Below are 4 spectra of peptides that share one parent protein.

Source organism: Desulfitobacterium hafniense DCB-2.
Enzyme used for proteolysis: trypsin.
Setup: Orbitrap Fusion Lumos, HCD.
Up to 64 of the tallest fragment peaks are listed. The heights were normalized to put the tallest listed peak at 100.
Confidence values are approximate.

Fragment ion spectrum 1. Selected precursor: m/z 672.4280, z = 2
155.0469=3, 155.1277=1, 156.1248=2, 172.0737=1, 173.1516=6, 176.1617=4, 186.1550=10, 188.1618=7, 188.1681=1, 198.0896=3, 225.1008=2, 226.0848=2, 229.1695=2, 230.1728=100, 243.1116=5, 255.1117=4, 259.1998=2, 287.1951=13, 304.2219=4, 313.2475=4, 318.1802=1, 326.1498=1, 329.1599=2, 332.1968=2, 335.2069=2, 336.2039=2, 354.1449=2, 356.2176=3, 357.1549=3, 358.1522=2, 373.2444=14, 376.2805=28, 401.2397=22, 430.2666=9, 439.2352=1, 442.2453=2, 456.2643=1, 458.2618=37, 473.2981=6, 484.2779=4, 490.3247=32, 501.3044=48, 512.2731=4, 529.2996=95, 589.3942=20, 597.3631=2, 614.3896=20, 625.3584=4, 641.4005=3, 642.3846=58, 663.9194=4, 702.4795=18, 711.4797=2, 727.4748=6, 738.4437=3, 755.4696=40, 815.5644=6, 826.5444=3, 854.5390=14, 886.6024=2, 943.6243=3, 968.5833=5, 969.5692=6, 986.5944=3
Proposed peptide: [TMT6plex]-GNGAILVNK[TMT6plex] 0.99
Ion assignments:
155.0469=3 ?, 155.1277=1 ?, 156.1248=2 ?, 172.0737=1 internal-NG, 173.1516=6 ?, 176.1617=4 ?, 186.1550=10 ?, 188.1618=7 ?, 188.1681=1 ?, 198.0896=3 ?, 225.1008=2 ?, 226.0848=2 ?, 229.1695=2 ?, 230.1728=100 cleaved tag, 243.1116=5 internal-NGA, 255.1117=4 ?, 259.1998=2 a1, 287.1951=13 b1, 304.2219=4 ?, 313.2475=4 ?, 318.1802=1 ?, 326.1498=1 ?, 329.1599=2 ?, 332.1968=2 ?, 335.2069=2 ?, 336.2039=2 ?, 354.1449=2 ?, 356.2176=3 ?, 357.1549=3 ?, 358.1522=2 ?, 373.2444=14 a2, 376.2805=28 y1, 401.2397=22 b2, 430.2666=9 a3, 439.2352=1 ?, 442.2453=2 ?, 456.2643=1 ?, 458.2618=37 b3, 473.2981=6 y2-NH3, 484.2779=4 ?, 490.3247=32 y2, 501.3044=48 a4, 512.2731=4 b4-NH3, 529.2996=95 b4, 589.3942=20 y3, 597.3631=2 ?, 614.3896=20 a5, 625.3584=4 b5-NH3, 641.4005=3 ?, 642.3846=58 b5, 663.9194=4 parent-NH3 2+, 702.4795=18 y4, 711.4797=2 ?, 727.4748=6 a6, 738.4437=3 b6-NH3, 755.4696=40 b6, 815.5644=6 y5, 826.5444=3 a7, 854.5390=14 b7, 886.6024=2 y6, 943.6243=3 y7, 968.5833=5 b8, 969.5692=6 ?, 986.5944=3 ?

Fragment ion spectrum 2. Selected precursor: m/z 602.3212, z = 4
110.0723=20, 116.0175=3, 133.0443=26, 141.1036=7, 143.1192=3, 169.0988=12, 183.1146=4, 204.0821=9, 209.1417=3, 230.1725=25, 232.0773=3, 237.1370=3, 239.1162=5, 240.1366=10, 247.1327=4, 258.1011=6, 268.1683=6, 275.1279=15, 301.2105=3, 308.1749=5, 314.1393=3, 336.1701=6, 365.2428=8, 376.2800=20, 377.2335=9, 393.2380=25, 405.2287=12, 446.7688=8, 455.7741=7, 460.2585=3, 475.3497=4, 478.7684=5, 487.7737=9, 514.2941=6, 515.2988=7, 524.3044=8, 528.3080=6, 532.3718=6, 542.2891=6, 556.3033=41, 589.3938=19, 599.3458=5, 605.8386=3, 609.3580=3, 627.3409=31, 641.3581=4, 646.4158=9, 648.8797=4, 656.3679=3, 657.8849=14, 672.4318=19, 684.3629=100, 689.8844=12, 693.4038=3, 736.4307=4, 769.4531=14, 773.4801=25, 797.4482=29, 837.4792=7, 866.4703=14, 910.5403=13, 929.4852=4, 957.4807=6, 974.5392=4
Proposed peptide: [TMT6plex]-YYAGLC[Carbamidomethyl]APAVHHTM[Oxidation]GGVK[TMT6plex] 0.99
Ion assignments:
110.0723=20 H immonium, 116.0175=3 ?, 133.0443=26 C(cam) immonium, 141.1036=7 internal-AP-CO, 143.1192=3 ?, 169.0988=12 internal-AP, 183.1146=4 ?, 204.0821=9 internal-C[Carbamidomethyl]A-CO, 209.1417=3 internal-VH-CO, 230.1725=25 cleaved tag, 232.0773=3 internal-C[Carbamidomethyl]A, 237.1370=3 internal-VH, 239.1162=5 internal-HT, 240.1366=10 internal-APA, 247.1327=4 internal-HH-CO, 258.1011=6 ?, 268.1683=6 internal-PAV, 275.1279=15 internal-HH, 301.2105=3 ?, 308.1749=5 internal-AVH, 314.1393=3 ?, 336.1701=6 ?, 365.2428=8 a1, 376.2800=20 y1, 377.2335=9 ?, 393.2380=25 b1, 405.2287=12 internal-PAVH, 446.7688=8 ?, 455.7741=7 y7-CH4SO 2+, 460.2585=3 y11 3+, 475.3497=4 y2, 478.7684=5 y7-H2O 2+, 487.7737=9 y7 2+, 514.2941=6 ?, 515.2988=7 ?, 524.3044=8 ?, 528.3080=6 a2, 532.3718=6 y3, 542.2891=6 internal-PAVHH, 556.3033=41 b2, 589.3938=19 y4, 599.3458=5 a3, 605.8386=3 y9 2+, 609.3580=3 y10-CH4SO 2+, 627.3409=31 b3, 641.3581=4 y10 2+, 646.4158=9 ?, 648.8797=4 ?, 656.3679=3 a4, 657.8849=14 y11-CH4SO 2+, 672.4318=19 y5-CH4SO, 684.3629=100 b4, 689.8844=12 y11 2+, 693.4038=3 ?, 736.4307=4 y5, 769.4531=14 a5, 773.4801=25 y6-CH4SO, 797.4482=29 b5, 837.4792=7 y6, 866.4703=14 ?, 910.5403=13 y7-CH4SO, 929.4852=4 a6, 957.4807=6 b6, 974.5392=4 y7

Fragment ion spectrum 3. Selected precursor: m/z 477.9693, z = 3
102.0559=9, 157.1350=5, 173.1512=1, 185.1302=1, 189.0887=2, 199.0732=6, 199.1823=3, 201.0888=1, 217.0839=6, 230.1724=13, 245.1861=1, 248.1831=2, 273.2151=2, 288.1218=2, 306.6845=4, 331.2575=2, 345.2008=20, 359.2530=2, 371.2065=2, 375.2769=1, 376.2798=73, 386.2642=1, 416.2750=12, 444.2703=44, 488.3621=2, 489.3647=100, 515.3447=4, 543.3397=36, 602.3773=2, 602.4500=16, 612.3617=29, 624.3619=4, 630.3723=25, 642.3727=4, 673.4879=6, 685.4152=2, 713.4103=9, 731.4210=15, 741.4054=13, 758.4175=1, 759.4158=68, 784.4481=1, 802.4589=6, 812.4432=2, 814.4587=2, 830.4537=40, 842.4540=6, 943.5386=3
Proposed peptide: [TMT6plex]-DVVSEAILK[TMT6plex] 0.99
Ion assignments:
102.0559=9 E immonium, 157.1350=5 internal-AI-CO, 173.1512=1 ?, 185.1302=1 internal-AI, 189.0887=2 internal-SE-CO, 199.0732=6 internal-SE-H2O, 199.1823=3 ?, 201.0888=1 internal-EA, 217.0839=6 internal-SE, 230.1724=13 cleaved tag, 245.1861=1 y2 2+, 248.1831=2 ?, 273.2151=2 ?, 288.1218=2 internal-SEA, 306.6845=4 ?, 331.2575=2 ?, 345.2008=20 b1, 359.2530=2 y1-NH3, 371.2065=2 ?, 375.2769=1 ?, 376.2798=73 y1, 386.2642=1 ?, 416.2750=12 a2, 444.2703=44 b2, 488.3621=2 ?, 489.3647=100 y2, 515.3447=4 a3, 543.3397=36 b3, 602.3773=2 a4, 602.4500=16 y3, 612.3617=29 b4-H2O, 624.3619=4 ?, 630.3723=25 b4, 642.3727=4 ?, 673.4879=6 y4, 685.4152=2 ?, 713.4103=9 ?, 731.4210=15 a5, 741.4054=13 b5-H2O, 758.4175=1 ?, 759.4158=68 b5, 784.4481=1 ?, 802.4589=6 a6, 812.4432=2 b6-H2O, 814.4587=2 ?, 830.4537=40 b6, 842.4540=6 ?, 943.5386=3 b7

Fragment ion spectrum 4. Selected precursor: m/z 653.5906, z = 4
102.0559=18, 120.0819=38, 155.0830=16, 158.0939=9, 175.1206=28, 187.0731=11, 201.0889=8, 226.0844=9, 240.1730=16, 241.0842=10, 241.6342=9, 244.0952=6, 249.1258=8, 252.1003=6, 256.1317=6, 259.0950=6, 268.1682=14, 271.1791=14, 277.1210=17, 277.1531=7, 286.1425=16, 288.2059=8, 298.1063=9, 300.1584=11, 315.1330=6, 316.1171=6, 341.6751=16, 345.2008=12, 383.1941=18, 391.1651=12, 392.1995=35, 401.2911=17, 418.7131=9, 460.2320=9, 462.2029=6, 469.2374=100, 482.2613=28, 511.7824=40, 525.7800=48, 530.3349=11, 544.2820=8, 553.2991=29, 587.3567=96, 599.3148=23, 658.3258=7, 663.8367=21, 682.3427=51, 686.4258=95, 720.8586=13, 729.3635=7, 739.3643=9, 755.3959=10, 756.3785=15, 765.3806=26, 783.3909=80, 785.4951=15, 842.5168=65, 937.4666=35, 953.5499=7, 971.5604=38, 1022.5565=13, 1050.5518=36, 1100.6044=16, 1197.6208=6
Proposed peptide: [TMT6plex]-DHAETPGIFENAEEGVVGEIIR 0.99
Ion assignments:
102.0559=18 E immonium, 120.0819=38 F immonium, 155.0830=16 internal-PG, 158.0939=9 y1-NH3, 175.1206=28 y1, 187.0731=11 internal-EG, 201.0889=8 internal-AE, 226.0844=9 internal-EN-H2O, 240.1730=16 ?, 241.0842=10 internal-EE-H2O, 241.6342=9 b2 2+, 244.0952=6 internal-EN, 249.1258=8 internal-FE-CO, 252.1003=6 ?, 256.1317=6 internal-TPG, 259.0950=6 internal-EE, 268.1682=14 internal-PGI, 271.1791=14 y2-NH3, 277.1210=17 internal-FE, 277.1531=7 b3 2+, 286.1425=16 internal-EGV, 288.2059=8 y2, 298.1063=9 internal-EEG-H2O, 300.1584=11 internal-GEI, 315.1330=6 internal-ENA, 316.1171=6 internal-EEG, 341.6751=16 b4 2+, 345.2008=12 b1, 383.1941=18 b5-H2O 2+, 391.1651=12 internal-FEN, 392.1995=35 b5 2+, 401.2911=17 y3, 418.7131=9 ?, 460.2320=9 b7-H2O 2+, 462.2029=6 internal-FENA, 469.2374=100 b7 2+, 482.2613=28 b2, 511.7824=40 ?, 525.7800=48 b8 2+, 530.3349=11 y4, 544.2820=8 internal-PGIFE, 553.2991=29 b3, 587.3567=96 y5, 599.3148=23 b9 2+, 658.3258=7 internal-PGIFEN, 663.8367=21 b10 2+, 682.3427=51 b4, 686.4258=95 y6, 720.8586=13 b11 2+, 729.3635=7 ?, 739.3643=9 ?, 755.3959=10 a5, 756.3785=15 b12 2+, 765.3806=26 b5-H2O, 783.3909=80 b5, 785.4951=15 y7, 842.5168=65 y8, 937.4666=35 b7, 953.5499=7 y9-H2O, 971.5604=38 y9, 1022.5565=13 a8, 1050.5518=36 b8, 1100.6044=16 y10, 1197.6208=6 b9

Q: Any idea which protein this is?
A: Urocanate reductase (Dhaf_4309, B8FUP4).

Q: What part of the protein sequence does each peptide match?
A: GNGAILVNK (298-306), DVVSEAILK (319-327), YYAGLCAPAVHHTMGGVK (410-427), DHAETPGIFENAEEGVVGEIIR (546-567).

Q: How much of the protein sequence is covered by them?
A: The sequence coverage is 58 of 598 residues, equal to 10%.